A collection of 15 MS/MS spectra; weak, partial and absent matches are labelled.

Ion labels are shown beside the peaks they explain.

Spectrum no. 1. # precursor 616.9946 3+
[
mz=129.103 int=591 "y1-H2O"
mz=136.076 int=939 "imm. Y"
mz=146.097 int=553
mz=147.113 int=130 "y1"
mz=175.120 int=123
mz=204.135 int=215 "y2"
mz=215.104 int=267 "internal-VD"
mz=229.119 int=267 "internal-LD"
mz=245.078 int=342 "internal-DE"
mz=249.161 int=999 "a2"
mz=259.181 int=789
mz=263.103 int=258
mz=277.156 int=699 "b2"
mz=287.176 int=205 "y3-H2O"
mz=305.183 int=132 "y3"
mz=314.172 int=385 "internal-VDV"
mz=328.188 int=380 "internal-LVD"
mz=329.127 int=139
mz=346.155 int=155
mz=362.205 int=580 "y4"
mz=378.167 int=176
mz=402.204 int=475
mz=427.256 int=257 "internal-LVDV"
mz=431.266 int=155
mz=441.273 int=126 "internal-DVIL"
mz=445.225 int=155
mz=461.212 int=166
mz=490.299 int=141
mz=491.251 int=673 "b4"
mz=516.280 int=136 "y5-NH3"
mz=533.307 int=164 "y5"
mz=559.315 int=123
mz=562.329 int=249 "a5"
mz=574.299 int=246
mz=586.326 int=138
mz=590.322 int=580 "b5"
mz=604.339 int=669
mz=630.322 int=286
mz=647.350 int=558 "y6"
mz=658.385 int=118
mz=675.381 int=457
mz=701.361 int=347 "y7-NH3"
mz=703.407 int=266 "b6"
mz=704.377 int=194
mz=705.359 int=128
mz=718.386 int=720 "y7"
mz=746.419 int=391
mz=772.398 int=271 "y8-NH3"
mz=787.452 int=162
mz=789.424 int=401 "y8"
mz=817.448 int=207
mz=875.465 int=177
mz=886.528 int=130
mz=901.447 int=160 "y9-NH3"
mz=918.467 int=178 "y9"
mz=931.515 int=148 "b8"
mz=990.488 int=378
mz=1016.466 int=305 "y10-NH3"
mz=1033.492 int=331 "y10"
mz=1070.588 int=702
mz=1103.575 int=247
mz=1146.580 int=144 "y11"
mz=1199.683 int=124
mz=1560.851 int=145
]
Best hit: YLVDVILDEAANK(carb)GTGK
Match confidence: very likely
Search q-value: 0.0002

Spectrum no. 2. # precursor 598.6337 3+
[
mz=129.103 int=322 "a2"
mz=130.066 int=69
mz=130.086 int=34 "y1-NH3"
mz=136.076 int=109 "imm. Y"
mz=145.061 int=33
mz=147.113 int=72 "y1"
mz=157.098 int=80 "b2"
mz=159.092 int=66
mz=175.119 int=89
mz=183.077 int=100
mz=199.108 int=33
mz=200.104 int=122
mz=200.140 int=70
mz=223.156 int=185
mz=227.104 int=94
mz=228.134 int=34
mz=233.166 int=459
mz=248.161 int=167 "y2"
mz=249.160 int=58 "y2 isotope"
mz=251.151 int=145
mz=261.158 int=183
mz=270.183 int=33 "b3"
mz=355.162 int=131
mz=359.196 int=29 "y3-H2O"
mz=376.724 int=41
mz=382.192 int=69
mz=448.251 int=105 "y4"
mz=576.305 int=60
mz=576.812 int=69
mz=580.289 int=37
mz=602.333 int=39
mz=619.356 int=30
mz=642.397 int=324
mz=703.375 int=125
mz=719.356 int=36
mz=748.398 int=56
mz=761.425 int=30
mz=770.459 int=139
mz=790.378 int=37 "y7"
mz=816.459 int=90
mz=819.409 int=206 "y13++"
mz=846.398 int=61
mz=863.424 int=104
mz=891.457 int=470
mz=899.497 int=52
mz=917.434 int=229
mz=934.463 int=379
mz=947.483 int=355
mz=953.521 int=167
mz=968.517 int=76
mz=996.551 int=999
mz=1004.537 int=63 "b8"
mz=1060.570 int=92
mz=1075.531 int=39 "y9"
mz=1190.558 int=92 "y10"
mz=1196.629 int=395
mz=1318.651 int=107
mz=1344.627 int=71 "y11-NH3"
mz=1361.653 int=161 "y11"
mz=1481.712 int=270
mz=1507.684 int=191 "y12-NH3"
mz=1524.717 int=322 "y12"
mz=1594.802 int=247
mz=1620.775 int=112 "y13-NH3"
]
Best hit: GVIYK(carb)DREPNMAETK
Match confidence: very likely
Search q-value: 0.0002

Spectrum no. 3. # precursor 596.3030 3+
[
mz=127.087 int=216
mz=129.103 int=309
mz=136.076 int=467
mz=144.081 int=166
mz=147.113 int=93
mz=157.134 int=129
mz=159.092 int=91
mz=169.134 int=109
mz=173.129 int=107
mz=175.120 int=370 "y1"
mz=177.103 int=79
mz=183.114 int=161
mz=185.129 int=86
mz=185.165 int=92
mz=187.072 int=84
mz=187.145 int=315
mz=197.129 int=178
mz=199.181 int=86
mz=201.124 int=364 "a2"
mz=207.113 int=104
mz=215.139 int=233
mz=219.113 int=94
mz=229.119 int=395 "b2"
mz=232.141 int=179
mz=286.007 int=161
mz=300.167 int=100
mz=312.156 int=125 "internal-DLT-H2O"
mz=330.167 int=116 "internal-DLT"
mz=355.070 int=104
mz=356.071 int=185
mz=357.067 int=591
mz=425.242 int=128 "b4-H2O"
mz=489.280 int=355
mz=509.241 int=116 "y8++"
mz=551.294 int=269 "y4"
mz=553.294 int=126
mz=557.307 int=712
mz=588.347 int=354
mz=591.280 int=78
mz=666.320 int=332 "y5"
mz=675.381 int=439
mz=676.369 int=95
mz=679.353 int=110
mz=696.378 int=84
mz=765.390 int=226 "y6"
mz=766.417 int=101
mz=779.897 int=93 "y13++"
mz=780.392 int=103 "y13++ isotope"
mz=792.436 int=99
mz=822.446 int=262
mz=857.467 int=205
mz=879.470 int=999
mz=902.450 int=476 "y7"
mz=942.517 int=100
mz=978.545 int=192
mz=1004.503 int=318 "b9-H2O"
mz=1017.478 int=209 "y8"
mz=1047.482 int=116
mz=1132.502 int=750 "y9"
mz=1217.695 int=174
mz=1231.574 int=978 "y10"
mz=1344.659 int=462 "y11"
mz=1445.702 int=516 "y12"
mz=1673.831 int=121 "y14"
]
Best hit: LDLTIVN(deam)DHVDQTFR
Match confidence: near certain
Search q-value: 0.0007

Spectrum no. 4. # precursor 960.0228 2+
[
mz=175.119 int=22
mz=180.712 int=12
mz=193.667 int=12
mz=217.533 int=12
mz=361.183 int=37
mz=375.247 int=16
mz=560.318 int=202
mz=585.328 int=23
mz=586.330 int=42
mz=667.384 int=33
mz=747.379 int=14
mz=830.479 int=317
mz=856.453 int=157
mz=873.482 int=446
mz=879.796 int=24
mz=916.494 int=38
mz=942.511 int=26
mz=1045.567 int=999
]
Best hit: no reliable match

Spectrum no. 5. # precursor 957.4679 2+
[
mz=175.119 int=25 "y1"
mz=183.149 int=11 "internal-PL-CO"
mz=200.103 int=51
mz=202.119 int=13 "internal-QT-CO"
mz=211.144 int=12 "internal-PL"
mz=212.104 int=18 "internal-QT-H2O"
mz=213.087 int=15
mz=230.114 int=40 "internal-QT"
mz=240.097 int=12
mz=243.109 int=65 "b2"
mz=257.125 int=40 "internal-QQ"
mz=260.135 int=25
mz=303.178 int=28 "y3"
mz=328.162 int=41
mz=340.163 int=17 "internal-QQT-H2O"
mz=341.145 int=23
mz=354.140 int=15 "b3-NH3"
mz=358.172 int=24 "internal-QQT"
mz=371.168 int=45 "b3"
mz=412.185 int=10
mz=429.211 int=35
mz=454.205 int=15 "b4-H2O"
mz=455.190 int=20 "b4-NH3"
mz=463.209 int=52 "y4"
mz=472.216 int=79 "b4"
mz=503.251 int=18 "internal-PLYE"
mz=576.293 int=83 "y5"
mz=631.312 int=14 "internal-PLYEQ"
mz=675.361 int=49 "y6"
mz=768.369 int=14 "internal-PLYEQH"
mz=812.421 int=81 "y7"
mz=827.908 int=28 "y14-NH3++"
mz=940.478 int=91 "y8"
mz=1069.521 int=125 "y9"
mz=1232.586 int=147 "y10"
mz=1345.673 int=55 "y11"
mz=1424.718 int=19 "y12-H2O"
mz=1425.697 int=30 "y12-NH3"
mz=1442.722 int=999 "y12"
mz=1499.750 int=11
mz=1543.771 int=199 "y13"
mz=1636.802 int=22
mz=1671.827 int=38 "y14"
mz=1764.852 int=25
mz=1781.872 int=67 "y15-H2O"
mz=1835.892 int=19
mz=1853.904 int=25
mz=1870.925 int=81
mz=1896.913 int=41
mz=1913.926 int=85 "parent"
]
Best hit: (carb)-AQQTPLYEQHVLC(cam)GAR
Match confidence: very likely
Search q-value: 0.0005

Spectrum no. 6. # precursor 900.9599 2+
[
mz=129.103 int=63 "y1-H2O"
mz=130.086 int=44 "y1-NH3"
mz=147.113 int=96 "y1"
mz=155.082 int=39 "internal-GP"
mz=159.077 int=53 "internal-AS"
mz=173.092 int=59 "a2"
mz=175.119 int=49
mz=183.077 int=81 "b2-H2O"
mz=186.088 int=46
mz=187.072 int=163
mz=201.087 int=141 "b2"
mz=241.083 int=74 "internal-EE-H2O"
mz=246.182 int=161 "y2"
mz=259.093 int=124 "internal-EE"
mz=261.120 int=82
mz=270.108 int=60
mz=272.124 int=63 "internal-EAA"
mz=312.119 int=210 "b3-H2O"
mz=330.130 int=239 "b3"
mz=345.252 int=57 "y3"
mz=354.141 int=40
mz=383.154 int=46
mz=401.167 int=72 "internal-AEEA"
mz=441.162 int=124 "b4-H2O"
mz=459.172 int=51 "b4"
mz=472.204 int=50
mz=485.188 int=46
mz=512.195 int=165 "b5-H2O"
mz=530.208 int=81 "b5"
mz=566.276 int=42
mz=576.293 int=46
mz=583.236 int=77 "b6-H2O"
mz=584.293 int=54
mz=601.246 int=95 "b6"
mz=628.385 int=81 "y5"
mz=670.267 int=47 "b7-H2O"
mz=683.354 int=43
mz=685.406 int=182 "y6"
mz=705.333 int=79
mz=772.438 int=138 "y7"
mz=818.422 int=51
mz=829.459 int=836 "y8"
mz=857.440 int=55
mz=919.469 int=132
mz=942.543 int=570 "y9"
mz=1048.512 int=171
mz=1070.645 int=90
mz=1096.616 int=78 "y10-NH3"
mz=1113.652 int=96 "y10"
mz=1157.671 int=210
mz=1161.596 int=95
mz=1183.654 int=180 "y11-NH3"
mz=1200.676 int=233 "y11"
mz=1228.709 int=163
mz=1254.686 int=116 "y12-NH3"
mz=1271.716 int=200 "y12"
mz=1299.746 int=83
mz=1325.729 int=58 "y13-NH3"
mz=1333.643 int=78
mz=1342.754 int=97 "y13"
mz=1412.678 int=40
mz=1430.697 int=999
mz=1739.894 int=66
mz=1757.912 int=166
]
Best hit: EAEEAASK(carb)IGSGPWVVK
Match confidence: very likely
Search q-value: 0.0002

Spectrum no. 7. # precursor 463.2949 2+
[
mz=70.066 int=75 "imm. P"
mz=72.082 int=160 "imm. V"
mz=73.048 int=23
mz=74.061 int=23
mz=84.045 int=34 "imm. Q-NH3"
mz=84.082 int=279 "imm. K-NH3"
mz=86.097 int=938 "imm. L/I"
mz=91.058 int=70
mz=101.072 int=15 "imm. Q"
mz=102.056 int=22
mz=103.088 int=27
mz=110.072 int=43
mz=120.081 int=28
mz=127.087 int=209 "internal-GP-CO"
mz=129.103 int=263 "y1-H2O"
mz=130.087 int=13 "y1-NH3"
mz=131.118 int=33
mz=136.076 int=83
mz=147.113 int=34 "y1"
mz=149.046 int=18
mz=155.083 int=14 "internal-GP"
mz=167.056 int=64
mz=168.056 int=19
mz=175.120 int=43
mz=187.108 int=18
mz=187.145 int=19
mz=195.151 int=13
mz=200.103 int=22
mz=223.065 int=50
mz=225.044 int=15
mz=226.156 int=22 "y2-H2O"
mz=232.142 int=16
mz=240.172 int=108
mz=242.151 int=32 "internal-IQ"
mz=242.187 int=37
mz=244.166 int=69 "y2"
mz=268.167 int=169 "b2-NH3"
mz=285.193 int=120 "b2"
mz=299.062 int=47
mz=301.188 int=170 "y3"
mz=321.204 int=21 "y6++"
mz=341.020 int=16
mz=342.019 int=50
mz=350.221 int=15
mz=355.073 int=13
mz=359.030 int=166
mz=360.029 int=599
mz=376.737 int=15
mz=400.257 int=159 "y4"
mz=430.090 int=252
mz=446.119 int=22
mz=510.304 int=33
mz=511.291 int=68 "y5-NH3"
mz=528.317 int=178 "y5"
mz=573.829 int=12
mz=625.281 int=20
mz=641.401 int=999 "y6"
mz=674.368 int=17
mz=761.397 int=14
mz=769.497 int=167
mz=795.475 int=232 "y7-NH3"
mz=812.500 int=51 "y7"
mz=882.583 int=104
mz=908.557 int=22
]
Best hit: LK(carb)IQVGPK
Match confidence: very likely
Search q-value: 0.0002

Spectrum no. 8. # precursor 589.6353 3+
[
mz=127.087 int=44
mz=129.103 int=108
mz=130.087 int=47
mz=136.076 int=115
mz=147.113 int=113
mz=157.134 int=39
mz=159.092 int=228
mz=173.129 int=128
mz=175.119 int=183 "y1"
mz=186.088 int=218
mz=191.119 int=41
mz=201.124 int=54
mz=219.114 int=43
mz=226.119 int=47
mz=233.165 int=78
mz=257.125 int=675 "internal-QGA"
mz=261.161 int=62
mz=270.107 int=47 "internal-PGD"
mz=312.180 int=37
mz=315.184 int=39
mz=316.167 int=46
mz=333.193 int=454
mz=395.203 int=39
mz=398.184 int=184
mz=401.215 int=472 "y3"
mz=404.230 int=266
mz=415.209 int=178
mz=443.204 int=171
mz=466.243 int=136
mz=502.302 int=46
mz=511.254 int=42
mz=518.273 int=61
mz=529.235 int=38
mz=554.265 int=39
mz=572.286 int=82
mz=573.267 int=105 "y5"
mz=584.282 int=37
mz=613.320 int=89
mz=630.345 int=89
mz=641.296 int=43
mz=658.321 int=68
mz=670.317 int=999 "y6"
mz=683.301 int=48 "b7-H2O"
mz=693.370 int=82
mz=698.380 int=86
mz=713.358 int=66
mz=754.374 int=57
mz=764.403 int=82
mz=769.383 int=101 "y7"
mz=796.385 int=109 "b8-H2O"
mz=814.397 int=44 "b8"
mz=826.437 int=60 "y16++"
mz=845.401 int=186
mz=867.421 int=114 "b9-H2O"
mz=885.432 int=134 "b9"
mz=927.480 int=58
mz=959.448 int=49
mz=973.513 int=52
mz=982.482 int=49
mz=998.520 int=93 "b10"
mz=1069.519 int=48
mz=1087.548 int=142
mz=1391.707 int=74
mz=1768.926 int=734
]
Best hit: N(deam)DLQGATLAIVPGDPER
Match confidence: near certain

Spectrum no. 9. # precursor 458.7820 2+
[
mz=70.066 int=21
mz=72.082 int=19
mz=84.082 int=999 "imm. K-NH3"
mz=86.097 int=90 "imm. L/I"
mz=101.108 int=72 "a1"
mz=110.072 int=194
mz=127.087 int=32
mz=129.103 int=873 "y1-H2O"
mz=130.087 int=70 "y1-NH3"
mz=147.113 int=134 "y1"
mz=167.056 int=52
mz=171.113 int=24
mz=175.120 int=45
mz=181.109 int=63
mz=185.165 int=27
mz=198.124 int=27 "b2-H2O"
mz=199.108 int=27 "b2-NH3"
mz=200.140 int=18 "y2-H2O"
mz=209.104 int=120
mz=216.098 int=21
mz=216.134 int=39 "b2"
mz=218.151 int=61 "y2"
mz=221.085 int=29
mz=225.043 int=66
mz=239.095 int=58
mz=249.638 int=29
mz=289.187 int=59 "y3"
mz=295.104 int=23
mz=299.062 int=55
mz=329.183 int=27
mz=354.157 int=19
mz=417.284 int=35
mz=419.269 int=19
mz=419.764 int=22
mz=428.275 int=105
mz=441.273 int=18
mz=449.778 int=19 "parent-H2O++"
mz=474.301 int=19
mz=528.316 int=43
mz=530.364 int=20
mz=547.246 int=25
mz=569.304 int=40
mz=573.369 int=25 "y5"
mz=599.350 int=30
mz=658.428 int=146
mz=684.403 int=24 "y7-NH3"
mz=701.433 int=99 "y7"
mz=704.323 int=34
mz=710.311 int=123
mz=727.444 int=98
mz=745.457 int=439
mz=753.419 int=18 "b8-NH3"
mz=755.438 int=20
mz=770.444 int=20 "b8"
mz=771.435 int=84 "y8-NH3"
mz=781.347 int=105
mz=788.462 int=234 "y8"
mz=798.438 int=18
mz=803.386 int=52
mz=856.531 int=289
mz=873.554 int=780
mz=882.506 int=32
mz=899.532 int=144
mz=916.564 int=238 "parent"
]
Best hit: KSGAIK(carb)AAK
Match confidence: toss-up
Other candidates: K(carb)SGAIKAAK - long shot

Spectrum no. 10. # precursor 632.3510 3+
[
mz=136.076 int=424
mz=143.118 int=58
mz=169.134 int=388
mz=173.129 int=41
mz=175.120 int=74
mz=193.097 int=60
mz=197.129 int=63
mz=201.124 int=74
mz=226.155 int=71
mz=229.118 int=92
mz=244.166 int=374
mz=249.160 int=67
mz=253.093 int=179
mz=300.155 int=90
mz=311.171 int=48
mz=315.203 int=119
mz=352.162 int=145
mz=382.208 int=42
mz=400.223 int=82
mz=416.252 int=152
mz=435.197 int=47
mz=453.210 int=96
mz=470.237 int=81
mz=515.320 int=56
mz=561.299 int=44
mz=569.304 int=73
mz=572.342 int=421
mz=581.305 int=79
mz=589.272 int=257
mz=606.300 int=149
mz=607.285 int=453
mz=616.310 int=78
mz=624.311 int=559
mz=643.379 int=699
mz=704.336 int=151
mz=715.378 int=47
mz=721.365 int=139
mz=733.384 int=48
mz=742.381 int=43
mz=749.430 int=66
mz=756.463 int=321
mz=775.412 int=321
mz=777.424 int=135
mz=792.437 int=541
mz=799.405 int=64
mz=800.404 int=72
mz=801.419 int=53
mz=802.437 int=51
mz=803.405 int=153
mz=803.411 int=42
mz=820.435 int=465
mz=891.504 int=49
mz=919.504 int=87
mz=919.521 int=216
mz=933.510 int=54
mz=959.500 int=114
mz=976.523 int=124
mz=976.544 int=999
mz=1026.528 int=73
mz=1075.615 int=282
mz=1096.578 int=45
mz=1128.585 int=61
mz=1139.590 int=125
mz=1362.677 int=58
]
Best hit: no confident match

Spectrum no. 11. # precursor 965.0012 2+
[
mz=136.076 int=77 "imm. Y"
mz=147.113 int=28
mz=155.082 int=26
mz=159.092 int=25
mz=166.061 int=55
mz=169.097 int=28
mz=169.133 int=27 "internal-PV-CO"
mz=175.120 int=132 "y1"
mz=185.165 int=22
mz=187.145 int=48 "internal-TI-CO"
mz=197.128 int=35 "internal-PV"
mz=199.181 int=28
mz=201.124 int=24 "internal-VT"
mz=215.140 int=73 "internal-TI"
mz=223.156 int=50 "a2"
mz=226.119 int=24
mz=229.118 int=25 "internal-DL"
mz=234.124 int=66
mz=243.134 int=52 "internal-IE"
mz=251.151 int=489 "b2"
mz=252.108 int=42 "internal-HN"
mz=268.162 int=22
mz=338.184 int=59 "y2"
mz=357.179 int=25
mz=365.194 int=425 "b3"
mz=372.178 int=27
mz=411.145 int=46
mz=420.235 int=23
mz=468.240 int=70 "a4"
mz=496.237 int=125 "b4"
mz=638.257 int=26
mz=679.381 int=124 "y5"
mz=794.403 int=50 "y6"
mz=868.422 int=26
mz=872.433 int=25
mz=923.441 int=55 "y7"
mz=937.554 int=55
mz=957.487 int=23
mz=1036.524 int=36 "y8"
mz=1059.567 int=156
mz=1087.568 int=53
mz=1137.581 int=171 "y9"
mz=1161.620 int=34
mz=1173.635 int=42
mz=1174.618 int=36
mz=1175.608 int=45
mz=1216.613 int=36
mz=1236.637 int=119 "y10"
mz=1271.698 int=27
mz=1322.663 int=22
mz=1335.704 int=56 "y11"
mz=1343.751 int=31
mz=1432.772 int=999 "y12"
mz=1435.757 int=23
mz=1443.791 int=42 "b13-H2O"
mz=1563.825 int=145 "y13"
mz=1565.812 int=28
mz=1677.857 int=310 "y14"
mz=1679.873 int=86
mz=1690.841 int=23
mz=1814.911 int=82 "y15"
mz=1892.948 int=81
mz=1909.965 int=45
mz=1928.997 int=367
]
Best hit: LHNMPVVTIEDLVEYR with an M+1 precursor
Match confidence: near certain
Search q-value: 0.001

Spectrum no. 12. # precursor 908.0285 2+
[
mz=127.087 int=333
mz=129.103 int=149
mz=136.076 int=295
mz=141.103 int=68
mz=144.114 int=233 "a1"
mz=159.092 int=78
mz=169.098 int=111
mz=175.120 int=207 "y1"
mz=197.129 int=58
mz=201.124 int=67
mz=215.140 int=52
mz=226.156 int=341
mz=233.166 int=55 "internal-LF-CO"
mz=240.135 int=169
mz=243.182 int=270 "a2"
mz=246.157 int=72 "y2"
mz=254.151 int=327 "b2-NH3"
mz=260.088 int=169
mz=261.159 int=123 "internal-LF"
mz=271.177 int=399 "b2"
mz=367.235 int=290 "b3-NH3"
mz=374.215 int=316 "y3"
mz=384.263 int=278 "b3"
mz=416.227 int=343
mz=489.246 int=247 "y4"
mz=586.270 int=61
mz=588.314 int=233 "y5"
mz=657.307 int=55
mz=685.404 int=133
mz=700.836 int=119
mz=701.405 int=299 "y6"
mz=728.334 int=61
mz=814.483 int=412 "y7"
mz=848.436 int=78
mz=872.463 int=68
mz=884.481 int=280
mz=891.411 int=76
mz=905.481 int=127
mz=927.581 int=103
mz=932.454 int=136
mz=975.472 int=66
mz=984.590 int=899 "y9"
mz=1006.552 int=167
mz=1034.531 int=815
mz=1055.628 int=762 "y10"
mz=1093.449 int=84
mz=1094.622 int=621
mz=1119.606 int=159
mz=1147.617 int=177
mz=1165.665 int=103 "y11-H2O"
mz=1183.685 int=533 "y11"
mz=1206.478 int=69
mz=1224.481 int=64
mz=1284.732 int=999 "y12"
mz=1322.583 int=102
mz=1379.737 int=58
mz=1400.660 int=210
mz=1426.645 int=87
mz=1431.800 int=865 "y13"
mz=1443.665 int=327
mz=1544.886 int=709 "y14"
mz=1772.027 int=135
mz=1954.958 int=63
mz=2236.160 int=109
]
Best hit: K(carb)VLFTQAGLLLVDQAR
Match confidence: likely
Other candidates: (carb)-KVLFTQAGLLLVDQAR - long shot

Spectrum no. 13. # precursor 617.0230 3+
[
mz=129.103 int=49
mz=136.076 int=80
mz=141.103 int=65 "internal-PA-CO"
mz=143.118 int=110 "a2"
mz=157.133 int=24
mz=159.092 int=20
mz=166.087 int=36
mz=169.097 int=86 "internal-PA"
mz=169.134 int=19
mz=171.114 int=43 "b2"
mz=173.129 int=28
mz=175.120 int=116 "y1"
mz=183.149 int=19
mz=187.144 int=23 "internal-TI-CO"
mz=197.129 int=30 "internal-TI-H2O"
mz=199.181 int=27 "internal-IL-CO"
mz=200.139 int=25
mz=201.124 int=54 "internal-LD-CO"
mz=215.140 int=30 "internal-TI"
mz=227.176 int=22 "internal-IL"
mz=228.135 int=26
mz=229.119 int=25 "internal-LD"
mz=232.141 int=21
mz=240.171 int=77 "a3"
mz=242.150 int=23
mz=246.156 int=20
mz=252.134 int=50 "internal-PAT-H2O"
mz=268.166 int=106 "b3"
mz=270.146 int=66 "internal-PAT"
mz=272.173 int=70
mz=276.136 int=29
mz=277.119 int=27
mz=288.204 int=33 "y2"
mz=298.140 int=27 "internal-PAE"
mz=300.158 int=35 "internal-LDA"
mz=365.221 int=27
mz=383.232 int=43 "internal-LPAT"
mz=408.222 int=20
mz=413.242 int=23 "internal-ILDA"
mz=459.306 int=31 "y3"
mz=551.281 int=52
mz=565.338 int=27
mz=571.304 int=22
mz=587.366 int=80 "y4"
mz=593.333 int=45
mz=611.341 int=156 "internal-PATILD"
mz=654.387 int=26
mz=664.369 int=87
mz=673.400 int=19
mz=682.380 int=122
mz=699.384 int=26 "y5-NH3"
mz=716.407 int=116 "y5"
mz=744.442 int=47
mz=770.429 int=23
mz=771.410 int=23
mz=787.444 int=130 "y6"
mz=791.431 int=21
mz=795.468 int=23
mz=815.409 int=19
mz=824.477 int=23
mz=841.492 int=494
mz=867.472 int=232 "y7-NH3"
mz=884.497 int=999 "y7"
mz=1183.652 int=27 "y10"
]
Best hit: GLPATILDALPAEQK(carb)IR
Match confidence: very likely
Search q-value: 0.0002

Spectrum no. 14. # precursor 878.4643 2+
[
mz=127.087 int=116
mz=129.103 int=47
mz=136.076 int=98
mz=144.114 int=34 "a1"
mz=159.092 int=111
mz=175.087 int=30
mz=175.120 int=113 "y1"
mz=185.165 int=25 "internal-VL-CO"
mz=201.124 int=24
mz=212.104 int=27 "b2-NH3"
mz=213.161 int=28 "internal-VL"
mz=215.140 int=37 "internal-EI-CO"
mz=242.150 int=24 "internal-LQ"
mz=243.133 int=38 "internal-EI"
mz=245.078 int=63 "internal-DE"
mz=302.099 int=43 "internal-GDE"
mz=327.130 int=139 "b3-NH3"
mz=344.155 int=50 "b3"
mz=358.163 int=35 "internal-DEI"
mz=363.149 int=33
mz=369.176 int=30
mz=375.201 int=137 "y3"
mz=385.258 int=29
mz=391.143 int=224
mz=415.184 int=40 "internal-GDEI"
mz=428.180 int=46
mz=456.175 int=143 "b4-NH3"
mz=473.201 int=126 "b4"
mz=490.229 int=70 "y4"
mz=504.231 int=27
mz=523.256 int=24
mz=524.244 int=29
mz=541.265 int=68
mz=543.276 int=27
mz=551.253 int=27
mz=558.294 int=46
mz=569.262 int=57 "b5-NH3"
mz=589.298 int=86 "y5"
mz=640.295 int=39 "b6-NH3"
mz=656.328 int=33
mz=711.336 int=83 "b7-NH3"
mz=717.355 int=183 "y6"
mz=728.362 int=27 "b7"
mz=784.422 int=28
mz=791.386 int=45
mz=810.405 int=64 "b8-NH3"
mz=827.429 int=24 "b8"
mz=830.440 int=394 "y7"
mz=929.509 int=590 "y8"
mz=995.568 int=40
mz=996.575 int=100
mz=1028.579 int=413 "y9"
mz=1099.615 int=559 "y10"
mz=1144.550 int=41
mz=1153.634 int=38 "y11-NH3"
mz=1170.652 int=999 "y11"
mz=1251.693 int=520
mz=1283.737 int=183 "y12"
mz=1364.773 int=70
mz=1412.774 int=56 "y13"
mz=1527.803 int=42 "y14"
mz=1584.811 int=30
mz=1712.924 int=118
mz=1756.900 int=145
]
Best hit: K(carb)GDEIAAVVLQVDAER
Match confidence: likely
Other candidates: (carb)-KGDEIAAVVLQVDAER - long shot

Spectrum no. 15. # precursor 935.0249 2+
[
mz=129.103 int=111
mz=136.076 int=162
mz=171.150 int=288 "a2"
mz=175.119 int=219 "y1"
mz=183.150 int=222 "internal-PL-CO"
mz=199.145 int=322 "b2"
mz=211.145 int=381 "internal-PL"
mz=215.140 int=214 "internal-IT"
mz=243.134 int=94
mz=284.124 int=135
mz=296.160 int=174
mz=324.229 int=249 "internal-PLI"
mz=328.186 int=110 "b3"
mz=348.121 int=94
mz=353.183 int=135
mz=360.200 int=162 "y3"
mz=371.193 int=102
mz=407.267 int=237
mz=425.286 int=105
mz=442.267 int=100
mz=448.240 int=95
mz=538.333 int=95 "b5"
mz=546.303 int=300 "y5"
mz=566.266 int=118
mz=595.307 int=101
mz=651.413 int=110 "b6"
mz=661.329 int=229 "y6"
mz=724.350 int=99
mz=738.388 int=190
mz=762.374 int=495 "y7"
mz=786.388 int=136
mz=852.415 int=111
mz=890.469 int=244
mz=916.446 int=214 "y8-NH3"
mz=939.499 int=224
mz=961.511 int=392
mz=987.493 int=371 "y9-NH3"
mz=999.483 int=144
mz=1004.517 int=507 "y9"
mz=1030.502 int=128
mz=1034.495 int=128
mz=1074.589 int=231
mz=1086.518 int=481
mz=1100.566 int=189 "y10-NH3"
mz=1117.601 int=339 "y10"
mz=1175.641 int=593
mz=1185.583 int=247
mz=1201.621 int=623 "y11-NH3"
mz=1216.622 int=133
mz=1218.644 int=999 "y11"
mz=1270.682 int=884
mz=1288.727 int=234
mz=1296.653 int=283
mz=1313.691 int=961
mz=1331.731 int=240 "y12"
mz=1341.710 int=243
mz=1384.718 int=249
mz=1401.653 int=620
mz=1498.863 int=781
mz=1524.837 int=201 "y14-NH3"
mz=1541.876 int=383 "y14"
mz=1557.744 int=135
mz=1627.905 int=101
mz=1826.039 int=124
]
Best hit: VVEPLITLAK(carb)TDSVANR
Match confidence: likely

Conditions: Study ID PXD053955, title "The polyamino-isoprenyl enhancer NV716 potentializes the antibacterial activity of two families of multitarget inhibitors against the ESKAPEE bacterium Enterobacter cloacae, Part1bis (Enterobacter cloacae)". Sample origin: Enterobacter cloacae. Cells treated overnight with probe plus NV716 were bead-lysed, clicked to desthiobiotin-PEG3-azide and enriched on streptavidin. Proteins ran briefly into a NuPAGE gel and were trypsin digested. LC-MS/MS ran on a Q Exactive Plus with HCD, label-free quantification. Proteins were proteolysed with trypsin. Instrument of acquisition: Q Exactive Plus. Where isotope peaks gave a fragment's charge, it was converted to its singly charged m/z.